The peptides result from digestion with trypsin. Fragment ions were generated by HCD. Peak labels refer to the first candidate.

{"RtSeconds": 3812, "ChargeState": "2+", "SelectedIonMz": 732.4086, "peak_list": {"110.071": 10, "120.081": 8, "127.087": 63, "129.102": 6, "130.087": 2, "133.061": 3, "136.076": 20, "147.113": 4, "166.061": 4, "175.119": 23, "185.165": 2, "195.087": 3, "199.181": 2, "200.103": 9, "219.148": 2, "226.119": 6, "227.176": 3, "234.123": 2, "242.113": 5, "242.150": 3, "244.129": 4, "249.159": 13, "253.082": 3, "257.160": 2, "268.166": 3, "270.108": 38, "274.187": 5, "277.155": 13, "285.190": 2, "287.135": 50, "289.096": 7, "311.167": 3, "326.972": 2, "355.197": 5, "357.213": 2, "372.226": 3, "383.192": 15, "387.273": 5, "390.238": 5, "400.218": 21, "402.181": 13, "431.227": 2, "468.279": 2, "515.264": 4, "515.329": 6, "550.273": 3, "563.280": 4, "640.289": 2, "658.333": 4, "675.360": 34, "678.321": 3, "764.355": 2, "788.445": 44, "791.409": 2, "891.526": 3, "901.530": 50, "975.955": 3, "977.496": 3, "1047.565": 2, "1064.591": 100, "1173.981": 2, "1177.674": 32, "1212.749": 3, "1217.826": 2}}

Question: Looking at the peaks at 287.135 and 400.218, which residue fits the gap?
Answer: A difference of 113.083 is observed; it matches leucine or isoleucine (L/I), residue mass 113.084.

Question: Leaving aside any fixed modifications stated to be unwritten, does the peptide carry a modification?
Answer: The answer is yes: carbamylation on the N-terminus and carbamidomethylation on C7.

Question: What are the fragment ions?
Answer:
- imm(Y), 136.076
- y1, 175.119
- int LI-CO, 199.181
- int LI, 227.176
- int QI, 242.150
- int IY-CO, 249.159
- y2-NH3, 257.160
- b2-NH3, 270.108
- y2, 274.187
- int IY, 277.155
- b2, 287.135
- int C[+57.0215]Q, 289.096
- a3, 372.226
- b3-NH3, 383.192
- y3, 387.273
- int IYL, 390.238
- b3, 400.218
- int IC[+57.0215]Q, 402.181
- int LIC[+57.0215]Q, 515.264
- y4, 515.329
- int YLIC[+57.0215], 550.273
- b4, 563.280
- y5-NH3, 658.333
- y5, 675.360
- y6, 788.445
- y7, 901.530
- y8-NH3, 1047.565
- y8, 1064.591
- y9, 1177.674

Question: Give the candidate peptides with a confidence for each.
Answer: [+43.0058]-DKIYLIC[+57.0215]QIVR (prob. 0.98)

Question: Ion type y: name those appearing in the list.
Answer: y1, y2, y3, y4, y5, y6, y7, y8 and y9.

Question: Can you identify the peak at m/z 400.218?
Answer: Identity of m/z 400.218: b3 - the first 3 residues (DKI), charge 1+.

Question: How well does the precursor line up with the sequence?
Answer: The expected m/z is 732.4056, making the error +4.1 ppm.